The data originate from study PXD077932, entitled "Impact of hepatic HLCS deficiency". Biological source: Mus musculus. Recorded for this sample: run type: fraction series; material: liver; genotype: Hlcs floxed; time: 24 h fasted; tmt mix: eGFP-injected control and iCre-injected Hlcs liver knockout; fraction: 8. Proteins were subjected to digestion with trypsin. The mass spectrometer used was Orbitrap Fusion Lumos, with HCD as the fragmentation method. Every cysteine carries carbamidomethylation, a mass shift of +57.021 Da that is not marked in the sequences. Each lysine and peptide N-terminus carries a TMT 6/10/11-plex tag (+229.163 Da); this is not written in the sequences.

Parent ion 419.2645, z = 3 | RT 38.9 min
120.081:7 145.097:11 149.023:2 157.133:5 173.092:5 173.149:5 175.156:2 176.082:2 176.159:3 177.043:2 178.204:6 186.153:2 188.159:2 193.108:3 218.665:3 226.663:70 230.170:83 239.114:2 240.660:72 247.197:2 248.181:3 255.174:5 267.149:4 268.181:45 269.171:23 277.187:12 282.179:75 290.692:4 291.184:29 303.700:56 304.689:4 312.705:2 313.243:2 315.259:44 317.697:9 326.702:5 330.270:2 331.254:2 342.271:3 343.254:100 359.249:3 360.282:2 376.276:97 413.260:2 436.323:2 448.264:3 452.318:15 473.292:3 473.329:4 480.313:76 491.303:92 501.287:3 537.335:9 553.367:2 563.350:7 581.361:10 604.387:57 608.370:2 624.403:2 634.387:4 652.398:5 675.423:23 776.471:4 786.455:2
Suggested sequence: IHTALDK - almost certain, 99%
Modifications: only the fixed ones
Monoisotopic mass: 1254.7702 Da
Matched intensity: 73%
Cleavages seen: 6 of 6
Protein's organism: Mus musculus
Neutral mass: 1254.772 Da
Annotation: 376.276 (y1), 491.303 (y2), 604.387 (y3), 675.423 (y4), 776.471 (y5), 343.254 (b1), 480.313 (b2), 240.660 (b2^2), 581.361 (b3), 291.184 (b3^2), 652.398 (b4), 326.702 (b4^2), 359.249 (y1-17), 473.292 (y2-18), 448.264 (y6-18^2), 563.350 (b3-18), 282.179 (b3-18^2), 634.387 (b4-18), 317.697 (b4-18^2), 315.259 (a1), 452.318 (a2), 553.367 (a3), 624.403 (a4), 413.260 (prec-18^3), 145.097 (int. TA-28), 173.092 (int. TA), 239.114 (int. HT), 230.170 (whole tag)